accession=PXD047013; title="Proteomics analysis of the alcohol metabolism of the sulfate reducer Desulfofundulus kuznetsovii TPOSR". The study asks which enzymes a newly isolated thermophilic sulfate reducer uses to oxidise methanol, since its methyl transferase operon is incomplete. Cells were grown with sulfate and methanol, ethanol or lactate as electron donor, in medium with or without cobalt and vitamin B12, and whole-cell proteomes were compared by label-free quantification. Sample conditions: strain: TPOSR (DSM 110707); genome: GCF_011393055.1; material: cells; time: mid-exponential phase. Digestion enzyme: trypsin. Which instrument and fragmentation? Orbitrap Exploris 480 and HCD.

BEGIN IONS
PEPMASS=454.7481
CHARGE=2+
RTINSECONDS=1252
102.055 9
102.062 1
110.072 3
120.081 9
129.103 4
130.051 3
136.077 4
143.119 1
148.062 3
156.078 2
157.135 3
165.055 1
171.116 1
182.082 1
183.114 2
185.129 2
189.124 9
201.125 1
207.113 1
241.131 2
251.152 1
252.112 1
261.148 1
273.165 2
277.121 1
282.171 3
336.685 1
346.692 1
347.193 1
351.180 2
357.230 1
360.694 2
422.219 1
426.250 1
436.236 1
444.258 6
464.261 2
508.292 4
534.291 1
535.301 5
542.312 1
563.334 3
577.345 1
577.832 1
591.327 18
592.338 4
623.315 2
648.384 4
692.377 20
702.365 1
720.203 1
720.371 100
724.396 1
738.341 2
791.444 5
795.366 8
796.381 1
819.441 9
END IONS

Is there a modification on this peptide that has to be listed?
No reportable modification.

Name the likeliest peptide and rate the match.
{"TRVSFEVA": "probable, 95%"}

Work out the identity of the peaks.
m/z 189.124: y2 +VA
m/z 357.230: b3 +TRV
m/z 444.258: b4 +S
m/z 591.327: b5 +F
m/z 720.371: b6 +E
m/z 360.694: b6^2
m/z 819.441: b7 +V
m/z 171.116: y2-H2O
m/z 241.131: b2-NH3
m/z 426.250: b4-H2O
m/z 702.365: b6-H2O
m/z 563.334: a5
m/z 692.377: a6
m/z 791.444: a7
m/z 277.121: int FE
m/z 102.055: immonium E
m/z 120.081: immonium F